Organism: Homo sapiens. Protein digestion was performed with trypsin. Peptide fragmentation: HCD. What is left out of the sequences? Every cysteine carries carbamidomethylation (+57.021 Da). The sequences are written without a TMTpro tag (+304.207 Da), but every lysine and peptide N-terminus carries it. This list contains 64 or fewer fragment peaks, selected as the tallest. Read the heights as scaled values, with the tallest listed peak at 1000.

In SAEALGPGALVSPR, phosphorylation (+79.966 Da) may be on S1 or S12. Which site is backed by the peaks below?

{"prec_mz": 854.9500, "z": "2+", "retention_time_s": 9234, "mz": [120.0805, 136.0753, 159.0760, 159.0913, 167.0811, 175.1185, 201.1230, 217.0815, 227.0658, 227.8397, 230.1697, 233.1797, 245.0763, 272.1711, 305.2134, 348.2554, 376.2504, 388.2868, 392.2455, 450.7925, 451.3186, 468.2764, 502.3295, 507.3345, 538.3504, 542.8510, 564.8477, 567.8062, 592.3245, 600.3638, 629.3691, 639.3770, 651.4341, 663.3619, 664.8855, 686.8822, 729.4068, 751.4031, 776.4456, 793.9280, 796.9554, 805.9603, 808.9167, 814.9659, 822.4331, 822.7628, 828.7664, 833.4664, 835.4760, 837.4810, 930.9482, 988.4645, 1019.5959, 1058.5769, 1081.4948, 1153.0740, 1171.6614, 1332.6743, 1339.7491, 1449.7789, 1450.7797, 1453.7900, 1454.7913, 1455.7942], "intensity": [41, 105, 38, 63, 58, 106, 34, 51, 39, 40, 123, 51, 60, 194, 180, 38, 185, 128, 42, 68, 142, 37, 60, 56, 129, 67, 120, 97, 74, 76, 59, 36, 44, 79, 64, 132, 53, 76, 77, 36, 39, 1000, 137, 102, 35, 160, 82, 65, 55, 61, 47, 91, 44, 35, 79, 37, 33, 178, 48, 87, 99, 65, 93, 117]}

The site is S12: SAEALGPGALVS[Phospho]PR. When tested against b3 at 592.3245, b4 at 663.3619 and b5 at 776.4456, the placement at S12 holds and the placement at S1 does not.

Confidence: high, 99%
Identified fragments: 175.1185 y1 | 272.1711 y2 | 305.2134 intact tag | 392.2455 b1 | 592.3245 b3 | 663.3619 b4 | 776.4456 b5 | 805.9603 precursor-H3PO4²⁺ | 833.4664 b6 | 835.4760 y9-H3PO4 | 1019.5959 y11-H3PO4 | 1058.5769 b9 | 1171.6614 b10 | 1339.7491 b12-H3PO4